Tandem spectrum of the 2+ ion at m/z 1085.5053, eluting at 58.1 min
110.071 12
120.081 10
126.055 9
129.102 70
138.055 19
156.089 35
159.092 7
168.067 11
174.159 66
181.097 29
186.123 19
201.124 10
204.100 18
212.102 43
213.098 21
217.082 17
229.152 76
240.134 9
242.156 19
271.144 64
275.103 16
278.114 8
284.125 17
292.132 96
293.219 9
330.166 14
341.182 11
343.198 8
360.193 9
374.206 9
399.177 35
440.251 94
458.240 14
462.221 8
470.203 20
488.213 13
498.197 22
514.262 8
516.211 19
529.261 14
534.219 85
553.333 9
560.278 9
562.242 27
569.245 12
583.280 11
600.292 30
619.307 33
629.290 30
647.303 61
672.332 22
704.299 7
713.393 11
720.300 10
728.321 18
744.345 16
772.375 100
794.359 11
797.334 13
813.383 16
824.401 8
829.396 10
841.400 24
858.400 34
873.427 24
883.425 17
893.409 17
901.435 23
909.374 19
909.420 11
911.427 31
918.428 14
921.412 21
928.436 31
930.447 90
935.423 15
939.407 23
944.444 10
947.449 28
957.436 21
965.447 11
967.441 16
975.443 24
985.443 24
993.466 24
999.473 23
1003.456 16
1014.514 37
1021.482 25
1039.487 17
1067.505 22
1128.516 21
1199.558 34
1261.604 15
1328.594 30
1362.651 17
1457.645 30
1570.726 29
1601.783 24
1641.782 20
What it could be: {"SEIQAALEEAEASLEHEEGK": "45%", "SELQAALEEAEASLEHEEGK": "45%"}
The I/L forms fit the peaks equally well.
Observed mass: 2168.996 Da
Matched peaks for the first candidate: y1-H2O at 129.102, y11 at 1199.558, y8 at 928.436, b6 at 600.292, y12 at 1328.594, y13 at 1457.645, y14 at 1570.726, y7 at 841.400, b18-NH3^2 at 975.443, y9 at 999.473, y10 at 1128.516, y2-H2O at 186.123, y6 at 728.321, b2 at 217.082, b19-H2O^2 at 1003.456, b5 at 529.261, b3 at 330.166, Imm-H at 110.071, b6-NH3 at 583.280, y4 at 462.221

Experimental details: Cleavage enzyme: trypsin.